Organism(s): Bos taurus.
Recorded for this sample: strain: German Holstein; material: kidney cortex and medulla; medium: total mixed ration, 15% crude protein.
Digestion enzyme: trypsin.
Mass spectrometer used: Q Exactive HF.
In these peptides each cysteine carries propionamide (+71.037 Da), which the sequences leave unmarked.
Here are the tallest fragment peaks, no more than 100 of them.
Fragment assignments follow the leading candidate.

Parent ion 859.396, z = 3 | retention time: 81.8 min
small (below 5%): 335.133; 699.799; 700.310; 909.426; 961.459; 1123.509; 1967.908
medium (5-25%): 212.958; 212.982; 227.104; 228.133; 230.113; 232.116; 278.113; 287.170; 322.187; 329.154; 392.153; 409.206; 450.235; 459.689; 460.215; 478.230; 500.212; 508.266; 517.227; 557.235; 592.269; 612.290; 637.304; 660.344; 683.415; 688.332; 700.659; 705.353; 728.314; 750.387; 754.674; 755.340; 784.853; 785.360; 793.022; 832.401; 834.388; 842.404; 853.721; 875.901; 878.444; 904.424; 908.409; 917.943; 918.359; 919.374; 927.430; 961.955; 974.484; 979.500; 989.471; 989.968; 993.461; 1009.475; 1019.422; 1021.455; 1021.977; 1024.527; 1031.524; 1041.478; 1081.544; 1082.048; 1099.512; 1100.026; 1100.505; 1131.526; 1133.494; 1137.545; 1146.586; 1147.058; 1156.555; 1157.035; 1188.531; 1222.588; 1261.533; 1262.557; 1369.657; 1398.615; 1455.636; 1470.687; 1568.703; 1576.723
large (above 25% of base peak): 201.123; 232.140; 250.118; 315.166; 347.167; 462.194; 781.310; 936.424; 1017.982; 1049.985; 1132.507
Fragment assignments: 232.140: y2 | 347.167: y3 | 462.194: y4 | 781.310: y7 | 918.359: y8 | 459.689: y8^2 | 1019.422: y9 | 1132.507: y10 | 1261.533: y11 | 1398.615: y12 | 699.799: y12^2 | 1455.636: y13 | 728.314: y13^2 | 1568.703: y14 | 784.853: y14^2 | 834.388: y15^2 | 936.424: y17^2 | 1021.455: y19^2 | 1049.985: y20^2 | 1131.526: y21^2 | 754.674: y21^3 | 1188.531: y22^2 | 201.123: b2 | 315.166: b3 | 478.230: b4 | 592.269: b6 | 705.353: b7 | 909.426: b9 | 329.154: y3-H2O | 904.424: y17-CH4SO^2 | 927.430: y17-H2O^2 | 1967.908: y18-NH3 | 989.471: y19-CH4SO^2 | 1017.982: y20-CH4SO^2 | 1041.478: y20-NH3^2 | 1099.512: y21-CH4SO^2 | 460.215: b4-H2O | 688.332: b7-NH3 | 917.943: b18-H2O^2 | 287.170: a3 | 450.235: a4 | 853.721: precursor-NH3^3 | 228.133: LN internal | 250.118: NY-CO internal | 278.113: NY internal | 335.133: NYG internal | 392.153: NYGG internal | 785.360: y14^2 13C | 989.968: y19-CH4SO^2 13C
Match: SLNYGGIGM(ox)VIGHEITHGFDDN(deam)GR, probability 0.99
PTMs: oxidation on M9 and deamidation on N22; Bond coverage: 18 of 23; Taxon: Bos taurus; Neutral mass: 2575.166 Da